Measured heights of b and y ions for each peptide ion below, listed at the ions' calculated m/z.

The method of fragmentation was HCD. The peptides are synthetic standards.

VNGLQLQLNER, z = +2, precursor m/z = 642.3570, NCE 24
175.1190: 8% (y1)
214.1186: 28% (b2)
271.1401: 43% (b3)
304.1616: 9% (y2)
384.2242: 18% (b4)
418.2045: 27% (y3)
450.7485: 8% (y7^2+)
507.2906: 5% (y8^2+)
512.2827: 12% (b5)
531.2885: 42% (y4)
535.8013: 8% (y9^2+)
592.8228: 17% (y10^2+)
625.3668: 6% (b6)
659.3471: 67% (y5)
753.4254: 8% (b7)
772.4312: 84% (y6)
866.5094: 3% (b8)
900.4897: 100% (y7)
980.5524: 2% (b9)
1013.5738: 10% (y8)
1070.5953: 51% (y9)
1109.5950: 2% (b10)
1184.6382: 4% (y10)

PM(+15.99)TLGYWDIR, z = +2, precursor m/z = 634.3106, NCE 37
175.1190: 20% (y1)
245.0954: 32% (b2)
288.2030: 100% (y2)
346.1431: 13% (b3)
403.2299: 5% (y3)
589.3093: 7% (y4)
752.3726: 6% (y5)
809.3940: 37% (y6)
922.4781: 20% (y7)
1023.5258: 34% (y8)
1170.5612: 2% (y9)

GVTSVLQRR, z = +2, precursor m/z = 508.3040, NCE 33
157.0972: 67% (b2)
175.1190: 100% (y1)
258.1448: 26% (b3)
345.1768: 11% (b4)
379.7352: 30% (y6^2+)
430.2591: 75% (y7^2+)
479.7932: 16% (y8^2+)
572.3627: 21% (y4)
758.4631: 27% (y6)
841.4890: 56% (b8)
859.5108: 81% (y7)

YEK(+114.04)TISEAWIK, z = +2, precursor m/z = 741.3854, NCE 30
147.1128: 36% (y1)
260.1969: 30% (y2)
293.1132: 23% (b2)
446.2762: 21% (y3)
517.3133: 23% (y4)
535.2511: 51% (b3)
595.3324: 76% (y9^2+)
636.2988: 10% (b4)
646.3559: 13% (y5)
659.8537: 13% (y10^2+)
733.3879: 74% (y6)
749.3828: 6% (b5)
846.4720: 57% (y7)
947.5197: 100% (y8)
1036.4945: 11% (b8)
1189.6576: 36% (y9)
1222.5739: 11% (b9)

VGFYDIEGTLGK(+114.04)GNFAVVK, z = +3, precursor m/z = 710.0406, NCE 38
147.1128: 69% (y1)
157.0972: 40% (b2)
173.1284: 2% (y3^2+)
246.1812: 80% (y2)
304.1656: 35% (b3)
345.2496: 31% (y3)
416.2867: 33% (y4)
488.7823: 13% (y8^2+)
517.2931: 11% (y9^2+)
563.3552: 19% (y5)
573.8351: 8% (y10^2+)
582.2559: 12% (b5)
624.3589: 3% (y11^2+)
652.8697: 4% (y12^2+)
677.3981: 17% (y6)
695.3399: 4% (b6)
717.3910: 7% (y13^2+)
726.3619: 2% (b13^2+)
734.4196: 100% (y7)
773.9330: 3% (y14^2+)
824.3825: 2% (b7)
831.4465: 5% (y15^2+)
976.5574: 22% (y8)
1033.5789: 77% (y9)
1146.6630: 25% (y10)
1247.7107: 14% (y11)
1304.7321: 29% (y12)
1433.7747: 15% (y13)
1546.8588: 3% (y14)

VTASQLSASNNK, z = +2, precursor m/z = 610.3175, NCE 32
147.1128: 4% (y1)
201.1234: 50% (b2)
261.1557: 12% (y2)
272.1605: 5% (b3)
359.1925: 9% (b4)
375.1987: 16% (y3)
431.2249: 3% (y8^2+)
462.2307: 38% (y4)
474.7409: 4% (y9^2+)
487.2511: 9% (b5)
533.2678: 31% (y5)
560.7833: 2% (y11^2+)
600.3351: 4% (b6)
620.2998: 100% (y6)
733.3839: 69% (y7)
861.4424: 17% (y8)
948.4745: 44% (y9)
1019.5116: 53% (y10)
1120.5593: 13% (y11)

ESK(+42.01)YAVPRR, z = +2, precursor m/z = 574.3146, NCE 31
175.1190: 75% (y1)
217.0819: 6% (b2)
299.6928: 4% (y5^2+)
381.2245: 13% (y6^2+)
387.1874: 22% (b3)
428.2728: 46% (y3)
466.2773: 25% (y7^2+)
509.7932: 100% (y8^2+)
527.3412: 13% (y4)
598.3784: 31% (y5)
761.4417: 25% (y6)
973.5101: 27% (b8)

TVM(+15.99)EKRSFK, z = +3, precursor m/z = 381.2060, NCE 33
147.1128: 74% (y1)
201.1234: 19% (b2)
294.1812: 12% (y2)
333.2083: 19% (y5^2+)
381.2133: 21% (y3)
397.7296: 18% (y6^2+)
471.2473: 100% (y7^2+)
520.7815: 25% (y8^2+)
537.3143: 40% (y4)
665.4093: 61% (y5)
794.4519: 46% (y6)

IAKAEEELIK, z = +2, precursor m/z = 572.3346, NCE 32
147.1128: 23% (y1)
185.1284: 15% (b2)
260.1969: 13% (y2)
313.2234: 3% (b3)
373.2809: 7% (y3)
384.2605: 11% (b4)
480.2740: 94% (y8^2+)
502.3235: 6% (y4)
513.3031: 2% (b5)
515.7926: 66% (y9^2+)
631.3661: 10% (y5)
642.3457: 3% (b6)
760.4087: 30% (y6)
771.3883: 13% (b7)
831.4458: 100% (y7)
884.4724: 22% (b8)
959.5408: 40% (y8)
997.5565: 5% (b9)
1030.5779: 20% (y9)

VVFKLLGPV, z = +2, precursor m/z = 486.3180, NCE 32
199.1441: 39% (b2)
215.1390: 44% (y2)
272.1605: 26% (y3)
346.2125: 2% (b3)
385.2445: 10% (y4)
498.3286: 12% (y5)
587.3915: 8% (b5)
626.4236: 21% (y6)
700.4756: 3% (b6)
757.4971: 24% (b7)
773.4920: 100% (y7)
872.5604: 14% (y8)

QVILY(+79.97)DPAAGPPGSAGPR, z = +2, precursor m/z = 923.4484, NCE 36
175.1190: 2% (y1)
228.1343: 22% (b2)
272.1717: 2% (y2)
329.1932: 4% (y3)
341.2183: 12% (b3)
400.2303: 3% (y4)
454.3024: 2% (b4)
517.7725: 2% (y12^2+)
544.2838: 2% (y6)
641.3365: 5% (y7)
738.3893: 21% (y8)
795.4108: 35% (y9)
866.4479: 20% (y10)
937.4850: 7% (y11)
1034.5377: 100% (y12)
1149.5647: 15% (y13)
1392.5944: 6% (y14)
1505.6785: 4% (y15)

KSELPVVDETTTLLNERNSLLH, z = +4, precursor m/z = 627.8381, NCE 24
156.0768: 33% (y1)
269.1608: 7% (y2)
278.1605: 12% (b5^2+)
327.6947: 4% (b6^2+)
345.1768: 1% (b3)
377.2289: 8% (b7^2+)
434.7424: 10% (b8^2+)
458.2609: 36% (b4)
470.9282: 4% (y12^3+)
491.7569: 8% (y8^2+)
499.2637: 10% (b9^2+)
504.6107: 4% (y13^3+)
548.2989: 31% (y9^2+)
549.7875: 14% (b10^2+)
555.3137: 18% (b5)
600.3113: 4% (b11^2+)
604.8409: 32% (y10^2+)
618.9901: 3% (y16^3+)
654.3821: 100% (b6)
655.3647: 85% (y11^2+)
684.3638: 8% (y18^3+)
705.8886: 81% (y12^2+)
753.4505: 29% (b7)
756.4125: 68% (y13^2+)
820.9407: 26% (b15^2+)
868.4775: 19% (b8)
878.4472: 69% (y15^2+)
927.9814: 17% (y16^2+)
997.5201: 12% (b9)
1098.5677: 4% (b10)

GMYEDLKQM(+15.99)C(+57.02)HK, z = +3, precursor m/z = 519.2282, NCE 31
147.1128: 8% (y1)
189.0692: 15% (b2)
284.1717: 4% (y2)
352.1326: 2% (b3)
424.1993: 5% (y6^2+)
444.2024: 4% (y3)
480.7413: 19% (y7^2+)
538.2548: 31% (y8^2+)
591.2378: 5% (y4)
602.7761: 36% (y9^2+)
684.3077: 100% (y10^2+)
719.2963: 9% (y5)
847.3913: 6% (y6)
960.4753: 2% (y7)
1075.5023: 3% (y8)

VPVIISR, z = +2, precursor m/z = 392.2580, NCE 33
175.1190: 18% (y1)
197.1284: 35% (b2)
262.1510: 6% (y2)
296.1969: 2% (b3)
342.7238: 22% (y6^2+)
375.2350: 25% (y3)
488.3191: 100% (y4)
587.3875: 66% (y5)
684.4403: 28% (y6)